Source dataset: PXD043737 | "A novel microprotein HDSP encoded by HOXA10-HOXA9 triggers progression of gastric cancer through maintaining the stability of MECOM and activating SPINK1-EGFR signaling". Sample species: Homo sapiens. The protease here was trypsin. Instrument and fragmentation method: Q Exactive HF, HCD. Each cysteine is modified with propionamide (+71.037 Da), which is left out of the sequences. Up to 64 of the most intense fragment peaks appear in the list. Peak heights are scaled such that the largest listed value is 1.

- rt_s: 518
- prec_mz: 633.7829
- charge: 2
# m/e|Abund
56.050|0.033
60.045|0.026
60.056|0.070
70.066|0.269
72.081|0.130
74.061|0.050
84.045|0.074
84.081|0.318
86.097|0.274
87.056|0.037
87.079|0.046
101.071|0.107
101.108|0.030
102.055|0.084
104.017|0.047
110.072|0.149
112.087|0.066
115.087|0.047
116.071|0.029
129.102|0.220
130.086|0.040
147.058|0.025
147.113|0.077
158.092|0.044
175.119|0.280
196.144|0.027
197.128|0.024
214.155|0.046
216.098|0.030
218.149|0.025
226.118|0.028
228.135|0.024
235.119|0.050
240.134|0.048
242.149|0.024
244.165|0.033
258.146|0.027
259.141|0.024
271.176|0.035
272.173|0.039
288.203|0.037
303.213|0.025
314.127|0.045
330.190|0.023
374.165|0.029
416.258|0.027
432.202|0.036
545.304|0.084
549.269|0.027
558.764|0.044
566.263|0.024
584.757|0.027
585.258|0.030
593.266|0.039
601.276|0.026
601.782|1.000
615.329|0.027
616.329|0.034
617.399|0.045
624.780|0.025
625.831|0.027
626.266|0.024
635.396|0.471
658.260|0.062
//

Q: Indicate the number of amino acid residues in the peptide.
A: Its length is 9 residues.

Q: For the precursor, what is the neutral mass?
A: 1265.551 Da, the result of (m/z minus 1.00728) times 2.

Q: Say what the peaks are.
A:
y1 +R 175.12
y2 +I 288.20
y3 +Q 416.26
y4 +E 545.30
y1-NH3 158.09
y2-NH3 271.18
b2-NH3 314.13
b5-CH4SO 658.26
a1 147.06
a3 432.20
precursor-CH4SO 2+ 601.78
precursor-H2O 2+ 624.78
imm(E-H2O) 84.05
imm(L/I) 86.10
imm(Q) 101.07
imm(E) 102.06
imm(R-NH3) 112.09

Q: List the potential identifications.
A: CREM[+15.9949]DEQIR
Confidence: secure

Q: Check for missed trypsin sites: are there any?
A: Cleavage was missed after R2, for a total of 1.

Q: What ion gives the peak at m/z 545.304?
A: That peak, m/z 545.304, is y4: the last 4 residues (EQIR), charge 1+.

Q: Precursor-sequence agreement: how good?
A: The calculated m/z comes out at 633.7819, for an error of +1.6 ppm.

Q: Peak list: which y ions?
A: y1, y2, y3 and y4.